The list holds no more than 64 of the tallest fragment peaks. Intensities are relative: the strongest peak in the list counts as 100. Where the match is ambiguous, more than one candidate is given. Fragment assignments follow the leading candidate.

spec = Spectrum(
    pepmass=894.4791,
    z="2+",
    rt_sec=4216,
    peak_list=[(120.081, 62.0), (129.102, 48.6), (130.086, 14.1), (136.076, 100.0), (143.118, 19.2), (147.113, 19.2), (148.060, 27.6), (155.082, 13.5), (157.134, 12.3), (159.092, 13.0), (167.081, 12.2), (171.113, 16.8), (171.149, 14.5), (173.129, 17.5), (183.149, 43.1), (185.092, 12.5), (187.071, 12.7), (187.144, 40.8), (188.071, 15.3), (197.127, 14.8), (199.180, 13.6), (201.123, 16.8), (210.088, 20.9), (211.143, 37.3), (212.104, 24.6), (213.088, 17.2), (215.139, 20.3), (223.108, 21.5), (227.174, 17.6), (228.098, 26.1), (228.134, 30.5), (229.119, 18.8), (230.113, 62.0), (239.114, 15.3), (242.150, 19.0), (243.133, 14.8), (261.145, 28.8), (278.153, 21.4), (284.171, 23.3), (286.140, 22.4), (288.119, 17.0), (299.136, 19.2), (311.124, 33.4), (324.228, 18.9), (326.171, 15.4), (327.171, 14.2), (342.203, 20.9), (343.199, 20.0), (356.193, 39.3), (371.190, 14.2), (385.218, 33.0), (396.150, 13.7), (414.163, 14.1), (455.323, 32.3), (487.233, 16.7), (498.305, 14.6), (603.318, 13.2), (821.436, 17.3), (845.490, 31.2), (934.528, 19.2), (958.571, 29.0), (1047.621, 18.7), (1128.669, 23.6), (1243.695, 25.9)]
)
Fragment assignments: y1+ +K at 147.113, y2+ +H at 284.171, y3+ +T at 385.218, y4+ +L at 498.305, y7+ +SFL at 845.490, y8+ +L at 958.571, y10+ +GL at 1128.669, y11+ +D at 1243.695, b16++ at 821.436, y1-H2O+ at 129.102, y1-NH3+ at 130.086, b3-H2O+ at 228.098, b4-H2O+ at 299.136, b5-H2O+ at 414.163, LDG internal at 286.140, TAD internal at 288.119, imm F at 120.081
Candidate sequences: {"GSTADLDGLLSFLLTHK": "near certain, 99%"}
Monoisotopic mass: 1786.9465 Da | Explained intensity: 29% | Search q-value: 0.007 | Protein: Transient receptor potential cation channel subfamily V member 4 (Trpv4, Q9EPK8) | Location: 161-177 | Taxon: Mus musculus | Observed mass: 1786.944 Da

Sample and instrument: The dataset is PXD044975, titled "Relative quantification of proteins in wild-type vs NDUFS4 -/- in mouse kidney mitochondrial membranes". The sample is from Mus musculus. The peptides result from digestion with trypsin. Instrument: Q Exactive HF (fragmentation by HCD).